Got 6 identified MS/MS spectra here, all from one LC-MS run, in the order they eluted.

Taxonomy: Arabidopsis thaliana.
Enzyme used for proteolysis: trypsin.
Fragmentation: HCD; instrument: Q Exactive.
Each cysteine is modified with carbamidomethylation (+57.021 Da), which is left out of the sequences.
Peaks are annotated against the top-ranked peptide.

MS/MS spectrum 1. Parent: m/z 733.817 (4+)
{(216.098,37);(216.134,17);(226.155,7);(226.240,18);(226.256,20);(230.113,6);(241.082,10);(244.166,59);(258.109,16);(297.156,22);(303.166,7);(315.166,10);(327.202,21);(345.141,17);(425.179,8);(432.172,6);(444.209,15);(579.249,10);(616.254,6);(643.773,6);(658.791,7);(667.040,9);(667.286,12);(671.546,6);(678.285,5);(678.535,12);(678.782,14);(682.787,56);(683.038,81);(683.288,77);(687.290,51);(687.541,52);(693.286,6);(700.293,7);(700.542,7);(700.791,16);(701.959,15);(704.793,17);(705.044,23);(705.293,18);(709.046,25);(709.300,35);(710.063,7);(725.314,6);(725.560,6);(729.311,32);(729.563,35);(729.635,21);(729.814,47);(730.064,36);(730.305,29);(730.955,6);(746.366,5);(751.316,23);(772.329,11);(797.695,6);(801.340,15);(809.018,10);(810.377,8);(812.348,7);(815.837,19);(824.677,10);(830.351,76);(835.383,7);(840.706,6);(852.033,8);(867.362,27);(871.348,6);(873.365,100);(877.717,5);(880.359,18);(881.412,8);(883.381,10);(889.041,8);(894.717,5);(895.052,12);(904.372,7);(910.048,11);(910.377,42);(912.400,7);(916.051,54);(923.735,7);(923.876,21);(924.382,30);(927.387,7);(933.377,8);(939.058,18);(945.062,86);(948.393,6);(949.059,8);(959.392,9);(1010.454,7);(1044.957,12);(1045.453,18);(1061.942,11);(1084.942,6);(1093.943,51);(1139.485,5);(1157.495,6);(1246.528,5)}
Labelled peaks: int SQ at 216.098 | int SK at 216.134 | y2-H2O at 226.155 | int QE-CO at 230.113 | y2 at 244.166 | int QE at 258.109 | b3-H2O at 297.156 | int SSK at 303.166 | b3 at 315.166 | y3-H3PO4 at 327.202 | int SQE at 345.141 | y3 at 425.179 | int SQES at 432.172 | b4 at 444.209 | y9++ at 579.249 | y15+++ at 616.254 | y10++ at 643.773 | y24++++ at 687.290 | y24++++ iso1 at 687.541 | y11++ at 700.791 | y25++++ at 709.046 | y25++++ iso1 at 709.300 | precursor-H2O++++ at 729.311 | precursor-NH3++++ at 729.563 | y19+++ at 729.635 | precursor-NH3++++ iso1 at 729.814 | precursor-NH3++++ iso2 at 730.064 | b7 at 746.366 | y12++ at 751.316 | y20+++ at 772.329 | y21+++ at 801.340 | y6 at 810.377 | y13++ at 815.837 | y22+++ at 830.351 | y14-H2O++ at 871.348 | y23+++ at 873.365 | y14++ at 880.359 | y7 at 881.412 | y24+++ at 916.051 | y15++ at 923.876 | y15++ iso1 at 924.382 | y25+++ at 945.062 | y16++ at 959.392 | y8 at 1010.454 | y19-H3PO4++ at 1044.957 | y19-H3PO4++ iso1 at 1045.453 | b20++ at 1061.942 | y19-H2O++ at 1084.942 | y19++ at 1093.943 | y9-H2O at 1139.485 | y9 at 1157.495
Candidates: {"VSQESSKPGDASEETNEM[+15.9949]EAEQKT[+79.9663]PK": "99%"}
Modifications: oxidation on M18 and phosphorylation on T24 | Elemental formula: C114H187N32O54PS | Explained intensity: 63% | Bond coverage: 20 of 25

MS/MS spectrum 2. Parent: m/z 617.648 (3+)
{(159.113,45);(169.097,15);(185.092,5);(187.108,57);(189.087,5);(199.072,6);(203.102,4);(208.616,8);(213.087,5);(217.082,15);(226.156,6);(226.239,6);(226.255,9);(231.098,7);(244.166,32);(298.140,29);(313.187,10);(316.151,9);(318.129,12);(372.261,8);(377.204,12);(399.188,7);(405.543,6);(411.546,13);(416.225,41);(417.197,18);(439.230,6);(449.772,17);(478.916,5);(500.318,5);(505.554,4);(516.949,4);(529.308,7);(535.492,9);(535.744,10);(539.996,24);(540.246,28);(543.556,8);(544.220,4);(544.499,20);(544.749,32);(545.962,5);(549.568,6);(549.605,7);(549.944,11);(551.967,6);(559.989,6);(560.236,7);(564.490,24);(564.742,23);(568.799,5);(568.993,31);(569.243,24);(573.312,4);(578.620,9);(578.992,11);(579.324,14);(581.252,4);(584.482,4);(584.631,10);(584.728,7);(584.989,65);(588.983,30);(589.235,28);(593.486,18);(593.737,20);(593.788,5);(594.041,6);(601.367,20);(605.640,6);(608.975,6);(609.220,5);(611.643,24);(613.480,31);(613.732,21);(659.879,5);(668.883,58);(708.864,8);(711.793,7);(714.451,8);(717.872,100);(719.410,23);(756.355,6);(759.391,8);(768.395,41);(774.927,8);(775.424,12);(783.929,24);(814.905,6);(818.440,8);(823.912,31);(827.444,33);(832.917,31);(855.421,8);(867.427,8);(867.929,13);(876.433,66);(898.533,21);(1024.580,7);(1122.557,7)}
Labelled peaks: a2 at 159.113 | b2-H2O at 169.097 | int PS at 185.092 | b2 at 187.108 | int SE-CO at 189.087 | int SE-H2O at 199.072 | int ET-CO at 203.102 | int ET-H2O at 213.087 | int SE at 217.082 | y2-H2O at 226.156 | int ET at 231.098 | y2 at 244.166 | b3-H2O at 298.140 | int PSK at 313.187 | b3 at 316.151 | int SET at 318.129 | y3 at 372.261 | b4-H2O at 399.188 | b4 at 417.197 | y8++ at 449.772 | y4 at 500.318 | b11-H2O++ at 560.236 | b11++ at 569.243 | precursor-H3PO4+++ at 584.989 | y5 at 601.367 | precursor-H2O+++ at 611.643 | y13-H3PO4++ at 668.883 | y13-H2O++ at 708.864 | y6 at 714.451 | y13++ at 717.872 | y14-H3PO4++ at 719.410 | y14-H2O++ at 759.391 | y14++ at 768.395 | y15-H3PO4++ at 783.929 | y15-H2O++ at 823.912 | y16-H3PO4++ at 827.444 | y15++ at 832.917 | b9-H3PO4 at 855.421 | y16-H2O++ at 867.427 | y16-H2O++ iso1 at 867.929 | y16++ at 876.433 | y8 at 898.533 | y10-H3PO4 at 1024.580 | y10 at 1122.557
Candidates: {"VSETPSKGS[+79.9663]PSLTQKPK": "98%"}
Modifications: phosphorylation on S9 | Elemental formula: C76H132N21O30P | Explained intensity: 59% | Bond coverage: 11 of 16

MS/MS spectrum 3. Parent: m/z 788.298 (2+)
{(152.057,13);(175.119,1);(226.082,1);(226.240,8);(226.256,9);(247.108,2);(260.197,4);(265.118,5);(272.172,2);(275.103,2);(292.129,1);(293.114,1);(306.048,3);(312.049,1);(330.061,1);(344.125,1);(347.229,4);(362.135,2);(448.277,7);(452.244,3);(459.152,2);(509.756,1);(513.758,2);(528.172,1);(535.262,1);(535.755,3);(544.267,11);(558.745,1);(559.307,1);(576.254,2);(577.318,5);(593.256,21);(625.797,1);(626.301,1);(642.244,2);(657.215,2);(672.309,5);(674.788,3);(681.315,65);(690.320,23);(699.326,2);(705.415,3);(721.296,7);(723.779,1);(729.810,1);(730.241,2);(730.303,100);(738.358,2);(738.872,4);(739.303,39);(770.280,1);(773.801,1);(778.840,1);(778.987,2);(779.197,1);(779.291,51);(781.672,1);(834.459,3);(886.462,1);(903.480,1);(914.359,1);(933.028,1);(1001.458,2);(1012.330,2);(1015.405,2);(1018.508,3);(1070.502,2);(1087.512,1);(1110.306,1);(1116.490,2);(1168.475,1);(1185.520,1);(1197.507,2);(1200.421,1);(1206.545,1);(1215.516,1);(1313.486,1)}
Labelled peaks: y2 at 260.197 | a2 at 265.118 | b2-H2O at 275.103 | b2 at 293.114 | y3 at 347.229 | b3-H3PO4 at 362.135 | y4 at 448.277 | y8-H3PO4++ at 452.244 | y9-H3PO4++ at 509.756 | y9++ at 558.745 | y5-H2O at 559.307 | y5 at 577.318 | y10-H3PO4++ at 593.256 | y10++ at 642.244 | y11-H3PO4++ at 674.788 | y6 at 705.415 | y11++ at 723.779 | precursor-H3PO4++ at 739.303 | precursor-H2O++ at 779.291 | y7 at 834.459 | y8-H3PO4 at 903.480 | y8 at 1001.458 | y9-H3PO4 at 1018.508 | b8-H2O at 1110.306 | y9 at 1116.490
Candidates: {"EYS[+79.9663]DS[+79.9663]EKETSLK": "99%"}
Modifications: phosphorylation on S3 and phosphorylation on S5 | Elemental formula: C59H96N14O32P2 | Explained intensity: 36% | Bond coverage: 10 of 11

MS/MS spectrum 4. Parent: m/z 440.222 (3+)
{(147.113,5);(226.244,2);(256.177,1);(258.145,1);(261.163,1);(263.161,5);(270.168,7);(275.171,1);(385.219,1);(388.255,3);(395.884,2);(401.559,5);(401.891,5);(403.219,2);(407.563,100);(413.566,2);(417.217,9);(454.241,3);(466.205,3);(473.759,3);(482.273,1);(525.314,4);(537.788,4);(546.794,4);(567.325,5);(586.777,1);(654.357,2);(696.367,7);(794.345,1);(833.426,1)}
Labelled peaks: y1 at 147.113 | b2 at 256.177 | y2-NH3 at 258.145 | y4++ at 263.161 | y2 at 275.171 | b3 at 385.219 | y3 at 388.255 | precursor-H3PO4+++ at 407.563 | b7-H3PO4++ at 417.217 | b4-H3PO4 at 454.241 | b7++ at 466.205 | b8-H3PO4++ at 473.759 | y4 at 525.314 | b9-H3PO4++ at 537.788 | b5-H3PO4 at 567.325 | b9++ at 586.777 | y5 at 654.357 | b6-H3PO4 at 696.367 | b6 at 794.345 | b7-H3PO4 at 833.426
Candidates: {"RVES[+79.9663]LEHLQK": "99%"}
Modifications: phosphorylation on S4 | Elemental formula: C53H92N17O20P | Explained intensity: 84% | Bond coverage: 7 of 9

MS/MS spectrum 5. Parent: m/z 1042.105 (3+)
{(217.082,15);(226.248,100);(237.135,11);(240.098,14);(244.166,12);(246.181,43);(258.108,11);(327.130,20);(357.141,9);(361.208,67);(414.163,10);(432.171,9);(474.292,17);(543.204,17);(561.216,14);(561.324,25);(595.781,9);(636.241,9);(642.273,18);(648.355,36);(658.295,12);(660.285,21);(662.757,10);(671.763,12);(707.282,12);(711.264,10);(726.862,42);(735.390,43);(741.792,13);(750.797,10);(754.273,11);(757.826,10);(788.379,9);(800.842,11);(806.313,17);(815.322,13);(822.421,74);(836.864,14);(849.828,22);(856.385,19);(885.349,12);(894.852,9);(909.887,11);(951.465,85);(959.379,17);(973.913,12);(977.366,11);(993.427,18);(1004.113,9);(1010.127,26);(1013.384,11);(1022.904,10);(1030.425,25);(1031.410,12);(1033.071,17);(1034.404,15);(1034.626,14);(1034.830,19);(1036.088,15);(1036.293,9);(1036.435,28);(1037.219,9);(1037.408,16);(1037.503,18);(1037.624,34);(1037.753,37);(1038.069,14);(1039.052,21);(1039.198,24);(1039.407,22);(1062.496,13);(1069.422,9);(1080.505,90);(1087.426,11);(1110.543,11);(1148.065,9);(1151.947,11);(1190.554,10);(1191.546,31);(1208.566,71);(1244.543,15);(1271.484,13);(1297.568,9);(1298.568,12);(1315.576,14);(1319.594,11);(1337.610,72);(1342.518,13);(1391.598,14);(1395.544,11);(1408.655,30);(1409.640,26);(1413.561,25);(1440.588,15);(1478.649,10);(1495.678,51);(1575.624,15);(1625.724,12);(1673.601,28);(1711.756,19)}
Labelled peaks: b2 at 217.082 | int EQ-H2O at 240.098 | y2 at 246.181 | int EQ at 258.108 | b3-H2O at 327.130 | y3 at 361.208 | b4-H2O at 414.163 | b4 at 432.171 | y4 at 474.292 | b5-H2O at 543.204 | b5 at 561.216 | y5 at 561.324 | y11-H2O++ at 595.781 | b11++ at 636.241 | b6-H2O at 642.273 | y6 at 648.355 | b13-H3PO4++ at 658.295 | b6 at 660.285 | b12-H2O++ at 662.757 | b12++ at 671.763 | b13++ at 707.282 | y7 at 735.390 | b14-H2O++ at 741.792 | b14++ at 750.797 | b7 at 788.379 | b15-H2O++ at 806.313 | b15++ at 815.322 | y8 at 822.421 | b16-H2O++ at 849.828 | y16++ at 856.385 | b17-H2O++ at 885.349 | b18-H3PO4++ at 909.887 | y9 at 951.465 | b19-H3PO4++ at 973.913 | b19++ at 1022.904 | precursor-NH3+++ at 1036.435 | y10-H2O at 1062.496 | b9 at 1069.422 | y10 at 1080.505 | b20++ at 1087.426 | b21++ at 1151.947 | y11-H2O at 1190.554 | y11-NH3 at 1191.546 | y11 at 1208.566 | b12-H3PO4 at 1244.543 | b11 at 1271.484 | b13-H3PO4 at 1315.576 | y12-H2O at 1319.594 | y12 at 1337.610 | b12 at 1342.518 | b13-H2O at 1395.544 | y13 at 1408.655 | b13 at 1413.561 | y14-NH3 at 1478.649 | y14 at 1495.678 | y16 at 1711.756
Candidates: {"ESQSEVKS[+79.9663]NSDAASESAEQEESSSSIDVK": "90%", "ESQSEVKSNS[+79.9663]DAASESAEQEESSSSIDVK": "5%"}
Modifications: phosphorylation on S8 | Elemental formula: C119H195N34O62P | Explained intensity: 62% | Bond coverage: 23 of 28

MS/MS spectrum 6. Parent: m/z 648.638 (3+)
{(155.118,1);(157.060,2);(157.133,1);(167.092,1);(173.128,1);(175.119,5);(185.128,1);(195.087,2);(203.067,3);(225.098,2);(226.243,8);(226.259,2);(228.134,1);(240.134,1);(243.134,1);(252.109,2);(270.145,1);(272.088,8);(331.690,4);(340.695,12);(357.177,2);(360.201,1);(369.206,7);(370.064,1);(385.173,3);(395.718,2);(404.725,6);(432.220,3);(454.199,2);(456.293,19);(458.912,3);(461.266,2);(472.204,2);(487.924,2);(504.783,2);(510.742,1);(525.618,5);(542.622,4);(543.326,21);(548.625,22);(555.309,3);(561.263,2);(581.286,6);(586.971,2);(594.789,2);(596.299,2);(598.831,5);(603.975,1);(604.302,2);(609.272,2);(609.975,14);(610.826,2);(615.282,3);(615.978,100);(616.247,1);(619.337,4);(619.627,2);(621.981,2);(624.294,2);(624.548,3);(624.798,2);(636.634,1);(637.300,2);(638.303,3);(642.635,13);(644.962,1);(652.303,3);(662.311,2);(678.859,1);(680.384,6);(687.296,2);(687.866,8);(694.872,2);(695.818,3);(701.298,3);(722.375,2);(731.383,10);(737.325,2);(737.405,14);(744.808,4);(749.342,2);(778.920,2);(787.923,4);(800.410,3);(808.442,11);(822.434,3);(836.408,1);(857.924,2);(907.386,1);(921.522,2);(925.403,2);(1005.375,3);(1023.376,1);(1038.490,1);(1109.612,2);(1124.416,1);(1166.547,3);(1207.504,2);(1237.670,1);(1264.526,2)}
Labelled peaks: int LA-CO at 157.133 | int GH-CO at 167.092 | y1 at 175.119 | int LA at 185.128 | int GH at 195.087 | b2 at 203.067 | int SH at 225.098 | b3-H3PO4 at 272.088 | y6-H2O++ at 331.690 | y6++ at 340.695 | y7-H2O++ at 360.201 | y7++ at 369.206 | b3 at 370.064 | b4-H3PO4 at 385.173 | y8-H2O++ at 395.718 | y8++ at 404.725 | y4 at 456.293 | y9++ at 461.266 | b5-H3PO4 at 472.204 | y10++ at 504.783 | y15+++ at 525.618 | y5 at 543.326 | y11++ at 555.309 | y16+++ at 581.286 | y12-NH3++ at 610.826 | precursor-H3PO4+++ at 615.978 | y12++ at 619.337 | y17+++ at 619.627 | precursor-H2O+++ at 642.635 | b13-H3PO4++ at 652.303 | y13-H2O++ at 678.859 | y6 at 680.384 | y13++ at 687.866 | b14-H3PO4++ at 695.818 | b13++ at 701.298 | y14-H2O++ at 722.375 | y14++ at 731.383 | b7-H3PO4 at 737.325 | y7 at 737.405 | b14++ at 744.808 | y15-H2O++ at 778.920 | y15++ at 787.923 | y8 at 808.442 | y16-H3PO4++ at 822.434 | b17-H3PO4++ at 836.408 | y9 at 921.522 | b9-H3PO4 at 925.403 | b9-H2O at 1005.375 | b9 at 1023.376 | b10-H3PO4 at 1038.490 | y11 at 1109.612 | b12-H3PO4 at 1166.547 | b11 at 1207.504 | y12 at 1237.670 | b12 at 1264.526
Candidates: {"SDS[+79.9663]LSHQTSLAGHSPLAR": "95%"}
Modifications: phosphorylation on S3 | Elemental formula: C77H127N26O31P | Explained intensity: 72% | Bond coverage: 15 of 17